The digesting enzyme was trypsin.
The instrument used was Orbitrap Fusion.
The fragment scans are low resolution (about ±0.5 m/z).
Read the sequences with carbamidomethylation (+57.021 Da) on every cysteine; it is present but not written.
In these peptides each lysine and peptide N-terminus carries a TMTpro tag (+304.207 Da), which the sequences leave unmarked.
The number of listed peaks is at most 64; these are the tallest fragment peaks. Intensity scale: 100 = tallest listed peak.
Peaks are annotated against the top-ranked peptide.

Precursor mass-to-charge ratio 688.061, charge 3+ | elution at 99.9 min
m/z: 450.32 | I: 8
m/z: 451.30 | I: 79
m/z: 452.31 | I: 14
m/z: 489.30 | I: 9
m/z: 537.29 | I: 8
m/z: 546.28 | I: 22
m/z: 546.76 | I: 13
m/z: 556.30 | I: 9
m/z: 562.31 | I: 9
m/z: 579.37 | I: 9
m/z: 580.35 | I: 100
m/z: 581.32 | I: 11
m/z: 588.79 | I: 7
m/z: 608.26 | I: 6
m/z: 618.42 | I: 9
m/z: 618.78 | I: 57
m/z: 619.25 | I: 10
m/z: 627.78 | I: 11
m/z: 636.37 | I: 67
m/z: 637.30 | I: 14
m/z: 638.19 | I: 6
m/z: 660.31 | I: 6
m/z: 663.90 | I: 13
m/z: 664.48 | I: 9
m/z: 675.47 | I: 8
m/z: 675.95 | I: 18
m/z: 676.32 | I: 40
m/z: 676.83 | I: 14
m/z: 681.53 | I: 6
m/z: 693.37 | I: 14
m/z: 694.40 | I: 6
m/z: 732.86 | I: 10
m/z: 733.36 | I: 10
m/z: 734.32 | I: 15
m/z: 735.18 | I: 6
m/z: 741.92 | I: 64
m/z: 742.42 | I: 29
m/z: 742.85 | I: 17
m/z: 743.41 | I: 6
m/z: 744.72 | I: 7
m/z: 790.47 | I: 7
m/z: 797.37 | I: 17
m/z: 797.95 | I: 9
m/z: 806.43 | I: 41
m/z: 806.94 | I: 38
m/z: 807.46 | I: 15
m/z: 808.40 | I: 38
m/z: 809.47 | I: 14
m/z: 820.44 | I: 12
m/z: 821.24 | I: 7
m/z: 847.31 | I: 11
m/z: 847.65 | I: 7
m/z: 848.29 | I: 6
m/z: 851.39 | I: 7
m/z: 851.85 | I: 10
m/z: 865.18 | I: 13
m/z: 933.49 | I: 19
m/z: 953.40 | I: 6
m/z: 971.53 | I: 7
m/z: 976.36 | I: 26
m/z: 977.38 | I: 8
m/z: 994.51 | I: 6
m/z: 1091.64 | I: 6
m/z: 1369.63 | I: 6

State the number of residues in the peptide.
Number of residues: 13.

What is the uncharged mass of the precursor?
Using (m/z − 1.00728) × 3, the mass is 2061.161 Da.

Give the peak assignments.
451.30 -> y1, 580.35 -> y2, 693.37 -> y3, 808.40 -> y4, 971.53 -> y5, 489.30 -> b2, 636.37 -> b3, 820.44 -> b5, 933.49 -> b6, 1091.64 -> b8, 546.28 -> b8^2, 627.78 -> b9^2, 1369.63 -> b10, 741.92 -> b11^2, 806.43 -> b12^2, 562.31 -> y2-H2O, 675.47 -> y3-H2O, 790.47 -> y4-H2O, 953.40 -> y5-H2O, 556.30 -> y7-H2O^2, 618.42 -> b3-H2O, 618.78 -> b9-H2O^2, 676.32 -> b10-H2O^2, 732.86 -> b11-H2O^2, 797.37 -> b12-H2O^2, 537.29 -> y6^2 or b8-H2O^2, 452.31 -> y1+i, 581.32 -> y2+i, 637.30 -> b3+i, 694.40 -> y3+i, 809.47 -> y4+i, 821.24 -> b5+i

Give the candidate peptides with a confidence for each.
ALFPSLGTYDLEK
Estimated confidence: very strong, 99%

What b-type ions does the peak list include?
b2, b3, b5, b6, b8, b9, b10, b11 and b12.